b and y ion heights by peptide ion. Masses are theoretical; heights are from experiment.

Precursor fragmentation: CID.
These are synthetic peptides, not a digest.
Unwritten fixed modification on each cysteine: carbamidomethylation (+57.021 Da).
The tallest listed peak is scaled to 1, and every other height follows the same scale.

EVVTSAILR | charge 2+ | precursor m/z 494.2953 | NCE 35
175.119 0.180 "y1"
229.118 0.152 "b2"
280.182 0.002 "y5²⁺"
288.203 1.000 "y2"
328.187 0.084 "b3"
330.706 0.111 "y6²⁺"
380.240 0.290 "y7²⁺"
401.287 0.598 "y3"
429.234 0.070 "b4"
472.324 0.826 "y4"
516.266 0.031 "b5"
559.356 0.755 "y5"
587.304 0.047 "b6"
660.404 0.822 "y6"
700.388 0.043 "b7"
759.472 0.412 "y7"
813.472 0.043 "b8"
858.541 0.004 "y8"

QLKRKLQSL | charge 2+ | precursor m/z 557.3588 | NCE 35
219.134 0.081 "y2"
242.150 0.163 "b2"
347.193 0.171 "y3"
370.245 0.146 "b3"
372.740 0.100 "y6²⁺"
384.266 0.107 "b6²⁺"
436.787 0.343 "y7²⁺"
448.295 0.741 "b7²⁺"
460.277 0.157 "y4"
491.811 1.000 "b8²⁺"
526.346 0.193 "b4"
588.372 0.314 "y5"
654.441 0.249 "b5"
744.473 0.916 "y6"
767.525 0.323 "b6"
872.568 0.338 "y7"
895.584 0.033 "b7"
985.652 0.005 "y8"

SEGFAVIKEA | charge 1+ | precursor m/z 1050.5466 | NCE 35
347.193 0.070 "y3"
421.172 0.020 "b4"
460.277 0.147 "y4"
492.209 0.060 "b5"
559.345 0.090 "y5"
591.277 0.217 "b6"
630.382 0.048 "y6"
704.361 0.239 "b7"
777.451 0.009 "y7"
832.456 0.097 "b8"
834.472 0.206 "y8"
961.499 1.000 "b9"
963.515 0.015 "y9"

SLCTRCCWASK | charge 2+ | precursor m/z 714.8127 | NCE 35
201.123 0.005 "b2"
234.145 0.184 "y2"
305.182 0.165 "y3"
326.150 0.021 "y5²⁺"
361.154 0.019 "b3"
406.165 0.010 "y6²⁺"
462.202 0.029 "b4"
484.215 0.057 "y7²⁺"
491.261 0.146 "y4"
534.739 0.060 "y8²⁺"
562.725 0.045 "b8²⁺"
598.244 0.108 "b9²⁺"
614.755 0.416 "y9²⁺"
618.303 0.240 "b5"
641.760 0.253 "b10²⁺"
651.292 0.238 "y5"
671.297 0.265 "y10²⁺"
778.333 0.099 "b6"
811.323 0.168 "y6"
938.364 0.243 "b7"
967.424 0.183 "y7"
1068.471 0.119 "y8"
1124.443 0.361 "b8"
1195.481 1.000 "b9"
1228.502 0.148 "y9"
1282.513 0.424 "b10"

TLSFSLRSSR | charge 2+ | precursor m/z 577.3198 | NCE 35
175.119 0.283 "y1"
215.139 0.466 "b2"
262.151 0.256 "y2"
302.171 0.305 "b3"
309.688 0.070 "y5²⁺"
349.183 0.618 "y3"
353.204 0.200 "y6²⁺"
403.232 0.332 "b7²⁺"
426.738 0.502 "y7²⁺"
446.748 0.182 "b8²⁺"
449.239 0.362 "b4"
470.254 1.000 "y8²⁺"
490.264 0.222 "b9²⁺"
505.284 0.396 "y4"
526.796 0.542 "y9²⁺"
536.271 0.339 "b5"
618.368 0.178 "y5"
649.356 0.132 "b6"
705.400 0.354 "y6"
805.457 0.463 "b7"
852.469 0.123 "y7"
892.489 0.424 "b8"
939.501 0.281 "y8"
979.521 0.810 "b9"
1052.585 0.022 "y9"

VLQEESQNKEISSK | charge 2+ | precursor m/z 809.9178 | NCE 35
234.145 0.040 "y2"
321.177 0.468 "y3"
341.218 0.109 "b3"
403.224 0.002 "y7²⁺"
434.261 0.376 "y4"
467.254 0.010 "y8²⁺"
470.261 0.109 "b4"
510.770 0.064 "y9²⁺"
528.770 0.003 "b9²⁺"
563.304 0.374 "y5"
575.291 0.063 "y10²⁺"
593.291 0.040 "b10²⁺"
599.304 0.130 "b5"
639.812 0.137 "y11²⁺"
649.833 0.027 "b11²⁺"
686.336 0.305 "b6"
691.398 0.234 "y6"
693.349 0.026 "b12²⁺"
703.842 0.939 "y12²⁺"
760.384 0.654 "y13²⁺"
805.441 0.001 "y7"
814.394 0.043 "b7"
928.437 0.105 "b8"
933.500 0.183 "y8"
1020.532 1.000 "y9"
1056.532 0.088 "b9"
1149.575 0.586 "y10"
1185.575 0.559 "b10"
1278.617 0.481 "y11"
1298.659 0.761 "b11"
1385.691 0.166 "b12"
1406.676 0.135 "y12"
1472.723 0.098 "b13"
1519.760 0.004 "y13"

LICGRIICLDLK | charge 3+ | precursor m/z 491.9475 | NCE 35
147.113 0.006 "y1"
188.116 0.001 "y3²⁺"
227.175 0.064 "b2"
260.197 0.081 "y2"
324.673 0.002 "y5²⁺"
357.210 0.012 "b6²⁺"
375.224 0.003 "y3"
381.215 0.003 "y6²⁺"
387.206 0.023 "b3"
413.752 0.014 "b7²⁺"
437.757 0.010 "y7²⁺"
444.228 0.005 "b4"
515.807 0.004 "y8²⁺"
544.318 0.070 "y9²⁺"
550.309 0.009 "b9²⁺"
600.329 0.011 "b5"
607.823 0.179 "b10²⁺"
624.334 1.000 "y10²⁺"
648.339 0.011 "y5"
664.365 0.004 "b11²⁺"
680.876 0.058 "y11²⁺"
713.413 0.010 "b6"
761.423 0.005 "y6"
826.497 0.010 "b7"
874.507 0.001 "y7"
986.527 0.001 "b8"

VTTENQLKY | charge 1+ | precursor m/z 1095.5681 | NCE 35
310.176 0.018 "y2"
423.260 0.107 "y3"
431.214 0.026 "b4"
545.257 0.116 "b5"
551.319 0.218 "y4"
665.362 0.379 "y5"
673.315 0.443 "b6"
786.399 1.000 "b7"
794.404 0.135 "y6"
895.452 0.364 "y7"
914.494 0.374 "b8"
996.500 0.086 "y8"